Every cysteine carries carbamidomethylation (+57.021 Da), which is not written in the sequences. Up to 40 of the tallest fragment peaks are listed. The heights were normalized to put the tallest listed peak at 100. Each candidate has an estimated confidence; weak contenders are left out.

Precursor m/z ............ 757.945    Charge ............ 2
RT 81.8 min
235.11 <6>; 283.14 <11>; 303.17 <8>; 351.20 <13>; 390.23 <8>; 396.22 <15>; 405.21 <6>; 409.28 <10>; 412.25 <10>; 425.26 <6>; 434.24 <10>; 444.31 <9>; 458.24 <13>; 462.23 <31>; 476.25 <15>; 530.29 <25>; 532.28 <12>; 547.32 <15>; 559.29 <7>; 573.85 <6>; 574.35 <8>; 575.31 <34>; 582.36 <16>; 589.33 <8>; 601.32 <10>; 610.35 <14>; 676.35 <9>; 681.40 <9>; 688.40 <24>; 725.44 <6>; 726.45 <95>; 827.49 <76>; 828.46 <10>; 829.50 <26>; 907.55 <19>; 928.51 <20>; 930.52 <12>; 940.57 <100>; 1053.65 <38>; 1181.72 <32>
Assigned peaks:
mz,ion
444.31,y4+
726.45,y7+ +PAN
827.49,y8+ +T
940.57,y9+ +L
1053.65,y10+ +L
1181.72,y11+ +Q
235.11,b2+ +YA
462.23,b4+ +VQ
575.31,b5+ +L
688.40,b6+ +L
582.36,y11-H2O++
547.32,a5+
283.14,int PAN
396.22,int PANL
412.25,int AVQL
Best candidate: YAVQLLTPANLLAK
Match confidence: confident, 99%
Could also be: none in contention
Modified residues: none
Molecular formula: C71H119N17O19
Monoisotopic mass: 1513.8868 Da
Share of listed intensity explained: 64%
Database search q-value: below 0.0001
From protein: RuvB-like helicase (RUVBL1, A0AAA9S0V6)
Protein positions: 427-440
Observed mass: 1513.875 Da
Stretches of unproven order: Y1-A2, P8-N10, L11-K14

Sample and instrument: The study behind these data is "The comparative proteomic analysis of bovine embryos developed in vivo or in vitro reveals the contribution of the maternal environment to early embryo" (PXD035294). The biological source of the sample is Bos taurus. Protein digestion was performed with trypsin. MS instrument: timsTOF.